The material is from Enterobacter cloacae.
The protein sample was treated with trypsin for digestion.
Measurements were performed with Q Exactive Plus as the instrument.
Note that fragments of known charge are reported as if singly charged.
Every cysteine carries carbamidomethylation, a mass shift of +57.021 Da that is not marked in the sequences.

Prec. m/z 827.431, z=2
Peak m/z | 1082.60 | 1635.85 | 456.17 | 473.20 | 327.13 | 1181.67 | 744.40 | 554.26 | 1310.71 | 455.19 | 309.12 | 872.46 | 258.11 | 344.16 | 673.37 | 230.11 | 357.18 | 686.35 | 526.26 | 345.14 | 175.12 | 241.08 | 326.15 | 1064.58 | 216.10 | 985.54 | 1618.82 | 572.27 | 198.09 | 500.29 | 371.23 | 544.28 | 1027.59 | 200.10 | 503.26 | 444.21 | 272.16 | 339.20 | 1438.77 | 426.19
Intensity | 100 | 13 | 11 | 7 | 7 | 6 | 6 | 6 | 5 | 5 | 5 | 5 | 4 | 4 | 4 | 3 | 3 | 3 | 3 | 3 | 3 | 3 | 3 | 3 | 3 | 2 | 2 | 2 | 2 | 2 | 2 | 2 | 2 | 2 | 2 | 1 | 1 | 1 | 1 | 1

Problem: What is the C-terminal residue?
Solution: That is arginine (R).

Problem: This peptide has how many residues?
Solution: It contains 15 residues.

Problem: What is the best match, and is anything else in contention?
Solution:
#1 QSQEVPLQAGLAQER | 0.99

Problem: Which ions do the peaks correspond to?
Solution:
175.12,y1
198.09,b2-18
200.10,int. QA
216.10,b2
230.11,int. QE-28
258.11,int. QE
326.15,b3-18
327.13,b3-17
339.20,int. PLQ
344.16,b3
345.14,int. SQE
357.18,int. QEV
444.21,int. SQEV
455.19,b4-18
456.17,b4-17
473.20,b4
503.26,y4
554.26,b5-18
572.27,b5
673.37,y6
744.40,y7
872.46,y8
985.54,y9
1082.60,y10
1181.67,y11
1310.71,y12
1438.77,y13

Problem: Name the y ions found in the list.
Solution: y1, y4, y6, y7, y8, y9, y10, y11, y12 and y13.